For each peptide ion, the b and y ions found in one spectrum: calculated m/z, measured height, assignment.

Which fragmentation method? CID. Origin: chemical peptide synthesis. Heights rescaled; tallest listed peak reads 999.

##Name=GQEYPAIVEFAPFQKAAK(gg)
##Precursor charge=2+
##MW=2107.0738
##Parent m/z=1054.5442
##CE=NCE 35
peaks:
315.130 <10> b3
332.193 <40> y2
403.230 <40> y3
478.193 <30> b4
531.325 <70> y4
575.246 <20> b5
625.830 <20> y10^2
646.283 <30> b6
659.383 <30> y5
731.906 <20> y12^2
759.367 <190> b7
767.425 <30> y13^2
806.452 <50> y6
815.951 <330> y14^2
853.433 <20> b15^2
858.436 <120> b8
888.951 <30> b16^2
897.483 <220> y15^2
903.505 <999> y7
924.470 <40> b17^2
962.004 <120> y16^2
974.542 <410> y8
987.478 <70> b9
1026.033 <20> y17^2
1121.610 <280> y9
1134.547 <100> b10
1205.584 <250> b11
1250.653 <470> y10
1349.721 <569> y11
1449.705 <10> b13
1462.805 <120> y12
1533.842 <60> y13
1577.763 <30> b14
1630.895 <380> y14
1705.858 <30> b15
1776.896 <80> b16
1793.958 <10> y15
1847.933 <160> b17

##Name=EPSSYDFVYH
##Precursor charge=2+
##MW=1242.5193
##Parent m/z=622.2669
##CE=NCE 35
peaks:
319.140 <390> y2
418.208 <430> y3
422.187 <20> y6^2
509.219 <270> y8^2
557.746 <20> y9^2
564.230 <10> b5
565.277 <350> y4
679.257 <10> b6
680.304 <999> y5
826.325 <10> b7
843.367 <440> y6
930.399 <90> y7
1017.431 <80> y8
1088.457 <20> b9

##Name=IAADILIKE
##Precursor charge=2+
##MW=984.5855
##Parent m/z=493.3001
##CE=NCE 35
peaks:
148.060 <90> y1
185.128 <270> b2
256.166 <50> b3
276.155 <549> y2
371.193 <140> b4
389.239 <180> y3
401.239 <20> y7^2
419.773 <120> b8^2
484.277 <340> b5
502.324 <170> y4
597.361 <350> b6
615.408 <130> y5
710.445 <879> b7
730.435 <170> y6
801.472 <999> y7
838.540 <340> b8
872.509 <200> y8

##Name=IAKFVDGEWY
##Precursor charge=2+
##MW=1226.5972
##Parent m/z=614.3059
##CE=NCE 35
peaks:
182.081 <150> y1
185.128 <30> b2
313.223 <80> b3
368.160 <609> y2
430.729 <60> b8^2
460.292 <110> b4
497.203 <20> y3
522.245 <30> y8^2
523.769 <519> b9^2
554.225 <120> y4
557.764 <10> y9^2
559.360 <629> b5
669.251 <290> y5
674.387 <430> b6
731.409 <60> b7
768.320 <70> y6
860.451 <999> b8
915.388 <330> y7
1043.483 <360> y8
1046.531 <779> b9
1114.520 <80> y9

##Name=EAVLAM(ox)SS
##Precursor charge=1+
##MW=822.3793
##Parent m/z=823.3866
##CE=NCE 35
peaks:
300.155 <30> b3
340.117 <210> y3
411.154 <290> y4
413.239 <50> b4
484.277 <350> b5
524.238 <549> y5
623.307 <370> y6
631.312 <999> b6
718.344 <879> b7

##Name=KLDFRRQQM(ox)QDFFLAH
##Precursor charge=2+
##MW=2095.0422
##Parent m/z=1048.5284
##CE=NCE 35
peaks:
634.335 <615> y5
731.865 <384> b11^2
870.425 <999> y13^2
935.475 <77> b14^2
970.994 <384> b15^2
984.481 <384> y15^2
1462.722 <307> b11

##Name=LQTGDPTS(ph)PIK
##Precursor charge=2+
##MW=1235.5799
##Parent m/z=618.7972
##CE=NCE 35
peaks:
242.150 <370> b2
313.151 <10> y5^2
343.198 <110> b3
357.250 <80> y3
361.678 <30> y6^2
400.219 <30> b4
419.191 <10> y7^2
447.702 <20> y8^2
498.226 <60> y9^2
515.246 <380> b5
524.248 <400> y4
562.255 <290> y10^2
612.299 <10> b6
713.346 <20> b7
722.348 <400> y6
837.375 <60> y7
880.345 <50> b8
894.397 <260> y8
977.398 <40> b9
995.445 <999> y9
1090.482 <90> b10

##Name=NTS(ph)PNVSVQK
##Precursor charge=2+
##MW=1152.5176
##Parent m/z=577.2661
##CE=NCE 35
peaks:
216.098 <150> b2
275.171 <100> y2
280.674 <30> y5^2
374.240 <70> y3
383.096 <220> b3
386.222 <50> y7^2
461.272 <999> y4
469.721 <80> y8^2
520.245 <340> y9^2
560.340 <220> y5
594.192 <20> b5
674.383 <40> y6
693.260 <310> b6
771.436 <589> y7
780.292 <20> b7
879.361 <30> b8
938.434 <400> y8
1007.419 <60> b9

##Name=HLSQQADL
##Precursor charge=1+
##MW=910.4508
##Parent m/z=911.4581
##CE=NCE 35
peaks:
338.182 <20> b3
446.225 <110> y4
466.241 <70> b4
574.283 <60> y5
594.299 <320> b5
661.315 <220> y6
665.337 <529> b6
774.399 <70> y7
780.363 <999> b7

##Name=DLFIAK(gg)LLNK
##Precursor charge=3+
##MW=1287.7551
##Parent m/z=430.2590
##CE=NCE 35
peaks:
147.113 <10> y1
229.118 <130> b2
261.156 <60> y2
365.235 <40> y5^2
374.240 <240> y3
376.187 <50> b3
400.753 <70> y6^2
401.727 <90> b6^2
457.295 <140> y7^2
458.269 <30> b7^2
487.324 <60> y4
489.271 <20> b4
514.811 <20> b8^2
530.829 <999> y8^2
560.308 <30> b5
571.832 <10> b9^2
587.371 <40> y9^2
800.499 <20> y6
802.446 <20> b6

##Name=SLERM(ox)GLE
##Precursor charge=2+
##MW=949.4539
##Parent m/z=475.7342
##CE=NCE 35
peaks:
148.060 <210> y1
201.123 <360> b2
243.637 <30> b4^2
261.145 <150> y2
311.155 <30> y5^2
318.166 <70> y3
330.166 <30> b3
345.666 <10> b6^2
375.676 <260> y6^2
402.208 <350> b7^2
432.218 <140> y7^2
465.201 <90> y4
486.267 <100> b4
621.302 <300> y5
633.302 <110> b5
690.324 <130> b6
750.345 <949> y6
803.408 <999> b7

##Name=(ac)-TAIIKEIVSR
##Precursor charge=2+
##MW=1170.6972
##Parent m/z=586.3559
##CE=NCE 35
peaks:
175.119 <20> y1
215.103 <50> b2
262.151 <70> y2
328.187 <490> b3
361.219 <100> y3
366.224 <60> y6^2
422.766 <140> y7^2
441.271 <100> b4
474.303 <260> y4
479.308 <180> y8^2
514.827 <280> y9^2
569.366 <10> b5
603.346 <699> y5
698.408 <80> b6
731.441 <999> y6
811.492 <30> b7
844.525 <759> y7
910.561 <20> b8
957.609 <50> y8
1028.646 <10> y9

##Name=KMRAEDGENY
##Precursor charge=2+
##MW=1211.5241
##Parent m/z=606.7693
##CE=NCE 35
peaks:
182.081 <29> y1
260.143 <29> b2
296.124 <348> y2
366.179 <43> b6^2
394.690 <29> b7^2
416.244 <87> b3
425.167 <72> y3
459.211 <246> b8^2
482.188 <174> y4
487.281 <29> b4
516.232 <999> b9^2
542.722 <29> y9^2
597.215 <666> y5
616.324 <130> b5
731.350 <782> b6
788.372 <43> b7
797.295 <29> y7
917.415 <449> b8
953.396 <72> y8
1031.458 <58> b9
1084.436 <188> y9

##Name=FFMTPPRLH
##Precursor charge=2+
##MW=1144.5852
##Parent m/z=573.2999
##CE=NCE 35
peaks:
261.661 <10> y4^2
295.144 <310> b2
310.187 <120> y5^2
360.711 <40> y6^2
425.262 <20> y3
426.185 <210> b3
495.765 <20> b8^2
499.766 <80> y8^2
522.315 <60> y4
527.232 <300> b4
619.367 <999> y5
720.415 <330> y6
721.338 <100> b6
851.456 <290> y7
877.439 <20> b7
990.523 <50> b8